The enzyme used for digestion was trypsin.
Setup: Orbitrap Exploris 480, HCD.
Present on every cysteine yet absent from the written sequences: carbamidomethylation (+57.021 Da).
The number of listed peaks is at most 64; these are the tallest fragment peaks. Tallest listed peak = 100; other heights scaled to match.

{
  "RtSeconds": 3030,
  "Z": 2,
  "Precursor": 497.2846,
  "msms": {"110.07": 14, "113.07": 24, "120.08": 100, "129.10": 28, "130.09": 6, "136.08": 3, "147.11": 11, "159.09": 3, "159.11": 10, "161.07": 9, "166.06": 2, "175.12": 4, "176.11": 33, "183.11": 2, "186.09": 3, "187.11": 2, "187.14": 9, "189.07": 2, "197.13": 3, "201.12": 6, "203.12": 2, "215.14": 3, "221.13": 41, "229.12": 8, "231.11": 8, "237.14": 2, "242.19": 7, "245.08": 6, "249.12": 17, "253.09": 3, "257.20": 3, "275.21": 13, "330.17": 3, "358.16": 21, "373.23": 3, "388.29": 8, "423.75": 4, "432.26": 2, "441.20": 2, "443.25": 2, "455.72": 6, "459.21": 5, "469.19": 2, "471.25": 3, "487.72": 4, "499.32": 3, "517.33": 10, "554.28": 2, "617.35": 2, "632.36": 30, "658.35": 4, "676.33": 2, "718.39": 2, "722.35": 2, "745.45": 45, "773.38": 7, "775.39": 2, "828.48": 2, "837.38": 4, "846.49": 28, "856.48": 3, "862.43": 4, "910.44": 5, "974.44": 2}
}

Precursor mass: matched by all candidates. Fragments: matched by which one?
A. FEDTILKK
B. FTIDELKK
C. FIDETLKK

Option B. Matches among the b and y ions: 5 for A, 10 for B and 5 for C.

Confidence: very high
Ions assigned:
120.08 → imm(F)
129.10 → y1-18
130.09 → y1-17
147.11 → y1
187.14 → int(TI-28)
197.13 → int(TI-18)
201.12 → int(ID-28)
215.14 → int(TI)
221.13 → a2
229.12 → int(ID)
231.11 → b2-18
242.19 → int(LK)
245.08 → int(DE)
249.12 → b2
257.20 → y2-18
275.21 → y2
330.17 → int(TID)
358.16 → int(IDE)
373.23 → y6^2+
388.29 → y3
423.75 → y7^2+
459.21 → int(TIDE)
471.25 → int(IDEL)
499.32 → y4-18
517.33 → y4
632.36 → y5
745.45 → y6
828.48 → y7-18
846.49 → y7